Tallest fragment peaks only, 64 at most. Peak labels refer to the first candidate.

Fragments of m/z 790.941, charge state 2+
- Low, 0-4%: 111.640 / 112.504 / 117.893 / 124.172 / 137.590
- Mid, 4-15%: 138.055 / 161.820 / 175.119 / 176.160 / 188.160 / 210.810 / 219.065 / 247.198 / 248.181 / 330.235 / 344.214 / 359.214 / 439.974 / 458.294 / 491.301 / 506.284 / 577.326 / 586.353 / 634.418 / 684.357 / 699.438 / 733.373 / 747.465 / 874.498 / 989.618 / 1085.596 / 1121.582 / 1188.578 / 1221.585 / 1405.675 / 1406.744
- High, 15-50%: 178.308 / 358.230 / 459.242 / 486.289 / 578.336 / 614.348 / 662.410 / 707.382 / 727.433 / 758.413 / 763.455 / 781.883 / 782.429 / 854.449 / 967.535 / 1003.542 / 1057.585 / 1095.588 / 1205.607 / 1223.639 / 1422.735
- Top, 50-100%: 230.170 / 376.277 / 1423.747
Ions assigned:
376.277 y1 +K(+229.16)
491.301 y2 +D
578.336 y3 +S
707.382 y4 +E
854.449 y5 +F
967.535 y6 +I
1095.588 y7 +Q
358.230 b1 +(+229.16)-Q
486.289 b2 +Q
614.348 b3 +Q
727.433 b4 +I
874.498 b5 +F
1003.542 b6 +E
1205.607 b8 +SD
1188.578 b8-NH3
330.235 a1
458.294 a2
586.353 a3
699.438 a4
782.429 p-NH3 2+
230.170 tag ion
ID: (+229.16)-QQQIFESDK(+229.16)
Confidence: 0.99
PTMs: a TMT 6/10/11-plex tag on the N-terminus and a TMT 6/10/11-plex tag on K9
Theoretical neutral mass: 1579.8612 Da
Explained intensity: 55%
Backbone bonds with an ion: 8 of 8
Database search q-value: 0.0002

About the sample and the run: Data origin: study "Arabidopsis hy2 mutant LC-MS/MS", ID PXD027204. Sampled organism(s): Arabidopsis thaliana. Sample details: strain: Col-4; material: seedlings; genotype: wild type; medium: half-strength Murashige and Skoog, 1% sucrose, agar; fraction: 5. Enzyme: trypsin. Tandem mass spectra were obtained on Orbitrap Fusion Lumos by means of HCD fragmentation.